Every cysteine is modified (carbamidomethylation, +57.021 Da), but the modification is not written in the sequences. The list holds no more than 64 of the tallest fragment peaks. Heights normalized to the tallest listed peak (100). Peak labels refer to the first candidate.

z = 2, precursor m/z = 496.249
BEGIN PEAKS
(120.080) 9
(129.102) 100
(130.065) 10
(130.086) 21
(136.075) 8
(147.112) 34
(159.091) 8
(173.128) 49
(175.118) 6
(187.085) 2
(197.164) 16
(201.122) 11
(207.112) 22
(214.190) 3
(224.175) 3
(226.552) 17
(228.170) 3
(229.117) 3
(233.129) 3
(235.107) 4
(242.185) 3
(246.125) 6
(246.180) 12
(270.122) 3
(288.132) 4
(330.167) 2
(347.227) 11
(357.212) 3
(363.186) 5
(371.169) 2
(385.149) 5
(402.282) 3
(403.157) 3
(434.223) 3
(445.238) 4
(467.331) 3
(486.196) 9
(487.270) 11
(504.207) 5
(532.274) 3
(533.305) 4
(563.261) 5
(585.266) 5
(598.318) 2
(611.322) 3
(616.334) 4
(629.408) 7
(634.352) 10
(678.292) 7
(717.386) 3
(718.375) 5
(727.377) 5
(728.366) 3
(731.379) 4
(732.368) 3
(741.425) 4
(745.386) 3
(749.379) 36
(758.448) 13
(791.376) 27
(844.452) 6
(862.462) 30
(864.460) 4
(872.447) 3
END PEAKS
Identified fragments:
| m/z | ion |
|---|---|
| 147.112 | y1 |
| 363.186 | y3 |
| 434.223 | y4 |
| 563.261 | y5 |
| 678.292 | y6 |
| 791.376 | y7 |
| 201.122 | b2 |
| 129.102 | y1-H2O |
| 130.086 | y1-NH3 |
| 173.128 | a2 |
Peptide: TVLDEATDK [near certain, 99%]
Mods: none | Bond coverage: 6 of 8 | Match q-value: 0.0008 | Protein: Membrane protease subunit, stomatin/prohibitin (Ferpe_0943, H9UC10) | Position in protein: 140-148 | Taxon: Fervidobacterium pennivorans | Residues the ladder does not order: T1-V2, T7-D8

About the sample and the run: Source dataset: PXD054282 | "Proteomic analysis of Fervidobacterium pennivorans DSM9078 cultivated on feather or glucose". Sample species: Fervidobacterium pennivorans DSM 9078. Enzyme: trypsin. Instrument | Orbitrap Exploris 480.